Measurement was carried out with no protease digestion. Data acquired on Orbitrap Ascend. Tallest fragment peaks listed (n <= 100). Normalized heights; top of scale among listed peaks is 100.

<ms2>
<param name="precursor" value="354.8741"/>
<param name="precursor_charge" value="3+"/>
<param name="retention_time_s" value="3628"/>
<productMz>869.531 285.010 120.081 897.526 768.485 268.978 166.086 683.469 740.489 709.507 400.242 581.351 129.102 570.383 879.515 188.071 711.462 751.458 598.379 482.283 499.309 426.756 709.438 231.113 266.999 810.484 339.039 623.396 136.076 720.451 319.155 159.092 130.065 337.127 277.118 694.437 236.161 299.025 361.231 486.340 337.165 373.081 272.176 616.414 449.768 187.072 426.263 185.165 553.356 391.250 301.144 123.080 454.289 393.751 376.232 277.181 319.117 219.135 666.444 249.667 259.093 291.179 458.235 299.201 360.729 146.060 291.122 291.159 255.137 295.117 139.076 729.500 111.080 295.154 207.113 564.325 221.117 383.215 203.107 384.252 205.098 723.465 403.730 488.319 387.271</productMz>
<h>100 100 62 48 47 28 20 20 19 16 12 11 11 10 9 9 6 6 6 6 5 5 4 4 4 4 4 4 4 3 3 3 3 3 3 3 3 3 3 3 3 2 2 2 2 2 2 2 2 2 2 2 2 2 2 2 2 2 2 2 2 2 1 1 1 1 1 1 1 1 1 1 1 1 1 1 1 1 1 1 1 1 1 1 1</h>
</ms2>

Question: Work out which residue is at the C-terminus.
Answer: Residue: phenylalanine (F).

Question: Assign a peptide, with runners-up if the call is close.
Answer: RSRVVLGEF
Match probability: 0.99

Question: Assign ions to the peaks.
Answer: a8 = 869.531, imm F = 120.081, b8 = 897.526, b7 = 768.485, y1 = 166.086, a6 = 683.469, a7 = 740.489, b3 = 400.242, b5-NH3 = 581.351, a5 = 570.383, b8-H2O = 879.515, b6 = 711.462, b7-NH3 = 751.458, b5 = 598.379, b4-NH3 = 482.283, b4 = 499.309, y2-H2O = 277.118, b6-NH3 = 694.437, b7-NH3++ = 376.232, b5-NH3++ = 291.179, b3-NH3 = 383.215

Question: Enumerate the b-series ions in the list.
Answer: b3, b4, b5, b6, b7 and b8.